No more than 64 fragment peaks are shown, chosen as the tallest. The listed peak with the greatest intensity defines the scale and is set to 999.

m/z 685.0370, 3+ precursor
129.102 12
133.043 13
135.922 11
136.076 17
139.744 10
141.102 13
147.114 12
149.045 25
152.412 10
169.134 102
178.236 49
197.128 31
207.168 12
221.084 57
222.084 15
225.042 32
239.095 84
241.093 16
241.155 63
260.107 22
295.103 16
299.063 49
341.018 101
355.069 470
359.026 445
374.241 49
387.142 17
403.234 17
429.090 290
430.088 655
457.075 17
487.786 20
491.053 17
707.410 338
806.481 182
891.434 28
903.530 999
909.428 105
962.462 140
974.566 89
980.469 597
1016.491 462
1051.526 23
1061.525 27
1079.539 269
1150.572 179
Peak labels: 129.102 [y1-H2O], 136.076 [Imm-Y], 147.114 [y1], 169.134 [int(PV-CO)], 197.128 [int(PV)], 374.241 [y3], 487.786 [y9++], 707.410 [y6], 806.481 [y7], 891.434 [b8-H2O], 903.530 [y8], 909.428 [b8], 962.462 [b9-H2O], 974.566 [y9], 980.469 [b9], 1061.525 [b10-H2O], 1079.539 [b10], 1150.572 [b11]
Sequence: ELVIHSDDAVAPVGYLNLK
Match confidence: 90%
Modified residues: none; Error: +0.0 ppm; Backbone bonds with an ion: 8 of 18; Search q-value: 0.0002; Source protein: Diphthine--ammonia ligase (LOC113496068, A0A7E5VRQ0); Location: 221-239

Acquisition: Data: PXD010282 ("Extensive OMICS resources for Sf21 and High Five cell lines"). Organisms in this study: Spodoptera frugiperda and Trichoplusia ni. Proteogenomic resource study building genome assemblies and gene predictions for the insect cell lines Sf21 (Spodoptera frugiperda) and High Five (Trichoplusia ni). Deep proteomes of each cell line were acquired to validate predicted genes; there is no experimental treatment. Conditions of this sample: strain: High Five; material: cells; extract: tryptic peptides, high pH reversed-phase prefractionated; method: MaxQuant Andromeda peak list, HCD FTMS. Digestion: trypsin. Fragment peaks have been charge-reduced to 1+ wherever their charge could be determined.